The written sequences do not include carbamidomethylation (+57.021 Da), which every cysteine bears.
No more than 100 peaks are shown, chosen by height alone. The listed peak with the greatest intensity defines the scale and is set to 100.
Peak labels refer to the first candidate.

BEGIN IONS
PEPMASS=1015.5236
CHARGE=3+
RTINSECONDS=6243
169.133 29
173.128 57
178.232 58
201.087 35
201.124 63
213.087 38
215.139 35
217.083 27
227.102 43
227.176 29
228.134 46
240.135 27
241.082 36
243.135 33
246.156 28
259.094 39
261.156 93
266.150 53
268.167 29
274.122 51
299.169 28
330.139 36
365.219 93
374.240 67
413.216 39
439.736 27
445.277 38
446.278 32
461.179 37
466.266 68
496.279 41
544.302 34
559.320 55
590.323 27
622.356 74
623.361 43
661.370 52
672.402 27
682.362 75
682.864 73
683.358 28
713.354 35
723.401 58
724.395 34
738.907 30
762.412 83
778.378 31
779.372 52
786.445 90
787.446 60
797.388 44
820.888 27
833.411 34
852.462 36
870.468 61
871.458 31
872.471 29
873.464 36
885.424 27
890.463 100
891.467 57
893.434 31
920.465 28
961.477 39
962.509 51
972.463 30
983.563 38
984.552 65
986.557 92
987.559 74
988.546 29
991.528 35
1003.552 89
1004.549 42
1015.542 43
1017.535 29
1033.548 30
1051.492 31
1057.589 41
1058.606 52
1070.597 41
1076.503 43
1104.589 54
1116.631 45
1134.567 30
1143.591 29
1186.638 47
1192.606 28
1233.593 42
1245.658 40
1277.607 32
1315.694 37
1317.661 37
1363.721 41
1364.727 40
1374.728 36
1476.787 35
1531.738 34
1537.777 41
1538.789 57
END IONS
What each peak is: y2 at 246.156 | y6 at 661.370 | y7 at 762.412 | y8 at 890.463 | y8+i at 891.467 | y9 at 1003.552 | y9+i at 1004.549 | y10 at 1116.631 | b13-17 at 1192.606 | y11 at 1245.658 | y12 at 1374.728 | y13 at 1537.777 | y13+i at 1538.789
Shortlist:
  ASQPVAESTPAGLGAAVYEEILQTSQSIAR [90%]
Theoretical neutral mass: 3043.5462 Da | Share of listed intensity explained: 16% | Cleavages seen: 9 of 29 | Observed mass: 3043.549 Da
Likely interfering peptide: TVPPAVTGVTFLSGGQSEEEASINLNAINK [z=3] - b2 at 201.124 | y2 at 261.156 | y3 at 374.240 | y4 at 445.277 | b5 at 466.266 | y5 at 559.320 | y6 at 672.402 | b8 at 723.401 | y7 at 786.445 | y9 at 986.557 | y11 at 1186.638

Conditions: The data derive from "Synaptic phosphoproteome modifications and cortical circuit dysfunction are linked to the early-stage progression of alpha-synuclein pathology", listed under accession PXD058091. The sample was prepared from Mus musculus. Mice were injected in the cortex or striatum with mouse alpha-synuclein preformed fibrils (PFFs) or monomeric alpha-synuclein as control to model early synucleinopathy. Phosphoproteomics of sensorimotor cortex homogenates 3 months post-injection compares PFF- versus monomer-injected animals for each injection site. Experimental condition: strain: C57; material: sensorimotor cortex homogenate; treatment: monomeric alpha-synuclein (control); time: 3 months post-injection; extract: phosphopeptide enrichment (PolyMAC). Digestion was done with trypsin. The spectra come from Orbitrap Fusion Lumos, and fragmentation was by HCD.